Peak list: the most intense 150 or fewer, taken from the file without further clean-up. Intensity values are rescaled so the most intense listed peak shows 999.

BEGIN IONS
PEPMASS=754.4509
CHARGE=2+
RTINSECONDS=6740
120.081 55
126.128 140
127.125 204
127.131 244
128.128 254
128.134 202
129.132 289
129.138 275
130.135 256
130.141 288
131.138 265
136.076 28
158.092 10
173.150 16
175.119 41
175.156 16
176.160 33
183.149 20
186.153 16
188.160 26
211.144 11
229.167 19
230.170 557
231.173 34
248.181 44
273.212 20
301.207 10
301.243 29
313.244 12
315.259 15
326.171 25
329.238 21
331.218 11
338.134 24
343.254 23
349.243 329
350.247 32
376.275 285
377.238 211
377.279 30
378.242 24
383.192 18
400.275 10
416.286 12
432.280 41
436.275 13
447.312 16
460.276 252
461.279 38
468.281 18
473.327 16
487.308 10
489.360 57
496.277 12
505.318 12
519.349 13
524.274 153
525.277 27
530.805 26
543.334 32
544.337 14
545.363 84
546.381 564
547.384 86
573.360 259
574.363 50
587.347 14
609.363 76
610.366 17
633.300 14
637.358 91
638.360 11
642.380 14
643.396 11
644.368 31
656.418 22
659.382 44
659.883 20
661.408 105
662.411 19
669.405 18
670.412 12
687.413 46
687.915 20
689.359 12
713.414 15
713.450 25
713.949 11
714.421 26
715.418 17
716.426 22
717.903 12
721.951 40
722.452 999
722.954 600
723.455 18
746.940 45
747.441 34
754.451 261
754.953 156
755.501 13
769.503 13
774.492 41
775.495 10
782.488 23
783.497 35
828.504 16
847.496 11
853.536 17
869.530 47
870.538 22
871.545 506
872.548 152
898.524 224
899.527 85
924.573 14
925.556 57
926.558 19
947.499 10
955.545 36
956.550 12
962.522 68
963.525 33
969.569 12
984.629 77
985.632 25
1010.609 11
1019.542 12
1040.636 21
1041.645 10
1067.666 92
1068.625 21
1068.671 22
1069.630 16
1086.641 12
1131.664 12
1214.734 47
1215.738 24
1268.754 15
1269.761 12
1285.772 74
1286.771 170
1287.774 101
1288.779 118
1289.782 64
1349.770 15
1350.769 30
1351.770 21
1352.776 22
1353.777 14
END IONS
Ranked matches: {"[+229.1629]-FM[+15.9949]LPLDGLK[+229.1629]": "99%"}
Theoretical neutral mass: 1506.8886 Da | Precursor error: -0.9 ppm | Explained intensity: 80% | Bonds covered: 8 of 8 | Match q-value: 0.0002 | Order taken from the database: none
Labelled peaks: y1 +K[+229.1629] at 376.275, y2 +L at 489.360, y3 +G at 546.381, y4 +D at 661.408, y5 +L at 774.492, y6 +P at 871.545, y6 2+ at 436.275, y7 +L at 984.629, y8 +M[+15.9949] at 1131.664, b1 +[+229.1629]-F at 377.238, b2 +M[+15.9949] at 524.274, b3 +L at 637.358, b5 +PL at 847.496, b6 +D at 962.522, b7 +G at 1019.542, y4-H2O at 643.396, y6-H2O at 853.536, y8-CH4SO at 1067.666, b2-CH4SO at 460.276, b3-CH4SO at 573.360, b4-CH4SO at 670.412, b5-CH4SO at 783.497, b6-CH4SO at 898.524, b7-CH4SO at 955.545, b8-CH4SO at 1068.625, a1 at 349.243, a2 at 496.277, a3 at 609.363, prec-CH4SO 2+ at 722.452, prec 2+ at 754.451, internal PLD at 326.171, internal PLDG at 383.192, imm(F) at 120.081, tag ion at 230.170, tag reporter at 126.128, tag reporter at 127.125, tag reporter at 127.131, tag reporter at 128.128, tag reporter at 128.134, tag reporter at 129.132, tag reporter at 129.138, tag reporter at 130.135, tag reporter at 130.141, tag reporter at 131.138, tag ion iso1 at 231.173, a1 iso1 at 350.247, y1 iso1 at 377.279, b1 iso1 at 378.242, b2-CH4SO iso1 at 461.279, b2 iso1 at 525.277, y3 iso1 at 547.384, b3-CH4SO iso1 at 574.363, a3 iso1 at 610.366, b3 iso1 at 638.360, y4 iso1 at 662.411, prec-CH4SO 2+ iso1 at 722.954, prec-CH4SO 2+ iso2 at 723.455, prec 2+ iso1 at 754.953, y5 iso1 at 775.495, y6 iso1 at 872.548, b6-CH4SO iso1 at 899.527, b7-CH4SO iso1 at 956.550, b6 iso1 at 963.525, y7 iso1 at 985.632, y8-CH4SO iso1 at 1068.671, b8-CH4SO iso1 at 1069.630

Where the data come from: This sample is of Drosophila melanogaster origin. Proteins were proteolysed with trypsin. Fragmentation was carried out by HCD, with Orbitrap Fusion as the instrument.